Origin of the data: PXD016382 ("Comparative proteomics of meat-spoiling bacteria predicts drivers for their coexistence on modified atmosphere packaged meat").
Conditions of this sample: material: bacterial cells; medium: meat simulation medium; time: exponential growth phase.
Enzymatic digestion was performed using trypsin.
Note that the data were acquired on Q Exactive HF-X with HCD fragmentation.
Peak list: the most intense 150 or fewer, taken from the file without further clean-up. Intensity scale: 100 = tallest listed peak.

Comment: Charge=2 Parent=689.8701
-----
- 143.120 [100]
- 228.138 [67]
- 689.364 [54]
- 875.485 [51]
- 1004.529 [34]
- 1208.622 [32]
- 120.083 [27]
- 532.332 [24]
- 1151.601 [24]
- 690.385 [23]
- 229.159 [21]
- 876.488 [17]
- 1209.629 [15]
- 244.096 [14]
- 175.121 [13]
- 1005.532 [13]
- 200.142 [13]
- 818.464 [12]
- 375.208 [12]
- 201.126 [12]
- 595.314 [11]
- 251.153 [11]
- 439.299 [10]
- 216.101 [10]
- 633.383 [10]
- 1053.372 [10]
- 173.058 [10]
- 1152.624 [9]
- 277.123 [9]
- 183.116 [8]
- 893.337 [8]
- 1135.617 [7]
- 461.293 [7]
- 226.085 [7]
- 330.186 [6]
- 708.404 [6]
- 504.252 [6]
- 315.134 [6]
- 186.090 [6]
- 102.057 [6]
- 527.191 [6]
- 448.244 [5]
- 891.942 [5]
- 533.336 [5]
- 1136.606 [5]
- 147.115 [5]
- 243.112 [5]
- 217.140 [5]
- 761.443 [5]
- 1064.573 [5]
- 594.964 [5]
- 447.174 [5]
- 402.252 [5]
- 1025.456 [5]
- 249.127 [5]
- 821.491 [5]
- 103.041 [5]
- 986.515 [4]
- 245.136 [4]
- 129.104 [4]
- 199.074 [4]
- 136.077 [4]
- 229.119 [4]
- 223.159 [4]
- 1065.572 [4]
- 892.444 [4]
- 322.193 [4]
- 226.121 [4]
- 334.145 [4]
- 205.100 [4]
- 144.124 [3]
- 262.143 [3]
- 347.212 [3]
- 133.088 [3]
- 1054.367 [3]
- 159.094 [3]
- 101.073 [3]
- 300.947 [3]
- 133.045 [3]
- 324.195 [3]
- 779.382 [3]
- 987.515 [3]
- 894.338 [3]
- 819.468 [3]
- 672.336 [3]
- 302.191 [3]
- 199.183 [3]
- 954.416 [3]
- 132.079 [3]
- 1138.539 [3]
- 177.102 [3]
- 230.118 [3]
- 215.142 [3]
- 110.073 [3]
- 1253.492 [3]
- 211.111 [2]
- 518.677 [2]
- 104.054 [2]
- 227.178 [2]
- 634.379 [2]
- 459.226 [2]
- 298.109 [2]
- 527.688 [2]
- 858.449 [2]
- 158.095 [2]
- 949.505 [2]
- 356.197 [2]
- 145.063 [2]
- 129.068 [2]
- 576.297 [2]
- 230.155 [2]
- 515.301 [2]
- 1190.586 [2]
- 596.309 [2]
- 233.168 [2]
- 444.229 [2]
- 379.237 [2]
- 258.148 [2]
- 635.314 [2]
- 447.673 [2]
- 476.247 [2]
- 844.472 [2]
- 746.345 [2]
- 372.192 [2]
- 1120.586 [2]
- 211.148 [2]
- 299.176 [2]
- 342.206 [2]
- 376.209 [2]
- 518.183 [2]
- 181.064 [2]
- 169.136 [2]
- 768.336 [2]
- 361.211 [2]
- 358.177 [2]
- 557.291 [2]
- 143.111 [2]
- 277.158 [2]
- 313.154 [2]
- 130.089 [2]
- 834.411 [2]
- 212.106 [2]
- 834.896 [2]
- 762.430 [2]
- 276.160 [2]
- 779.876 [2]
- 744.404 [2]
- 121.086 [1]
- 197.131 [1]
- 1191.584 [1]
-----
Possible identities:
- [Carbamidomethyl]-LGFEGGQTPLFR (very likely, 85%)
Modified residues: carbamidomethylation on the N-terminus
Elemental formula: C63H95N17O18
Monoisotopic mass: 1377.7041 Da
Error: +15.6 ppm
Cleavages seen: 10 of 11
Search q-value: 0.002
Marked peaks: imm. Q at 101.073; imm. E at 102.057; imm. F at 120.083; imm. F iso1 at 121.086; a1 at 143.120; a1 iso1 at 144.124; y1-NH3 at 158.095; y1 at 175.121; int. GQ at 186.090; a2 at 200.142; int. GF at 205.100; int. PL at 211.148; int. QT-H2O at 212.106; int. EGG-H2O at 226.085; b2 at 228.138; int. QT at 230.118; int. GGQ at 243.112; int. EGG at 244.096; int. FE-CO at 249.127; int. FE at 277.123; y2 at 322.193; int. GFE at 334.145; a3 at 347.212; b3 at 375.208; b3 iso1 at 376.209; b4 at 504.252; y4-NH3 at 515.301; y4 at 532.332; y4 iso1 at 533.336; y5 at 633.383; y6 at 761.443; y7 at 818.464; y7 iso1 at 819.468; y8 at 875.485; y8 iso1 at 876.488; y9-H2O at 986.515; y9-H2O iso1 at 987.515; y9 at 1004.529; y9 iso1 at 1005.532; y10 at 1151.601; y11 at 1208.622; y11 iso1 at 1209.629